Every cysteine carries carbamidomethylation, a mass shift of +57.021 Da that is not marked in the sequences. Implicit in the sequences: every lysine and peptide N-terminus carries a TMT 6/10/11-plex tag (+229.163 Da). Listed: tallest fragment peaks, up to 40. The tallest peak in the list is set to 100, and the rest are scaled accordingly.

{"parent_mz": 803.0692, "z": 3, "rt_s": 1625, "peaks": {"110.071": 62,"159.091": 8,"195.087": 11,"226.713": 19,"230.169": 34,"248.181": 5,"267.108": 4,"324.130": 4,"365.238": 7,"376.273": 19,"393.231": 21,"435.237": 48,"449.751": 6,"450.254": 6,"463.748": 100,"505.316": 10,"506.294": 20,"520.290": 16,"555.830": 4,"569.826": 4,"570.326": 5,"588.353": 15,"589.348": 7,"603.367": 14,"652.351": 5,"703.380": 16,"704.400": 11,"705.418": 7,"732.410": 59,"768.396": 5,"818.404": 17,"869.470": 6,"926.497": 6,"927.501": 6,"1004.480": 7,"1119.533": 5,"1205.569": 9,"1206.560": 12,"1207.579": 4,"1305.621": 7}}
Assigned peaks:
- 376.273: y1
- 505.316: y2
- 652.351: y3
- 393.231: b1
- 603.367: b3
- 732.410: b4
- 869.470: b5
- 435.237: b5++
- 926.497: b6
- 463.748: b6++
- 520.290: b7++
- 569.826: b8++
- 588.353: y3-CH4SO
- 703.380: y4-CH4SO
- 818.404: y5-CH4SO
- 1004.480: y6-CH4SO
- 1205.569: y8-CH4SO
- 365.238: a1
- 195.087: int HG
- 267.108: int EH
- 324.130: int EHG
- 110.071: immonium H
- 159.091: immonium W
- 230.169: whole tag
- 570.326: b8++ iso1
- 589.348: y3-CH4SO iso1
- 927.501: b6 iso1
- 1206.560: y8-CH4SO iso1
- 1207.579: y8-CH4SO iso2
Candidates, best first:
* YPIEHGIVSNWDDM[Oxidation]EK (high)
PTMs: oxidation on M14 | Elemental formula: C102[13C]8H165N23[15N]2O33S | Monoisotopic mass: 2406.1931 Da | Precursor error: -3.1 ppm | Bond coverage: 10 of 15 | Observed mass: 2406.186 Da | Order not shown by the fragments: P2-I3, S9-D13

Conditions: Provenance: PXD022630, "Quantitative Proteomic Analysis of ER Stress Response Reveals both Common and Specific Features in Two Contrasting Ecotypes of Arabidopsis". Organism: Arabidopsis thaliana. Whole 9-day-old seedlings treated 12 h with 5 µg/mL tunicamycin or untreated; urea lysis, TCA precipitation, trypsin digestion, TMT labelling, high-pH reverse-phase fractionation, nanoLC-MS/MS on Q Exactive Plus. Sample conditions: material: whole seedlings. Proteins were subjected to digestion with trypsin. Fragmentation: HCD.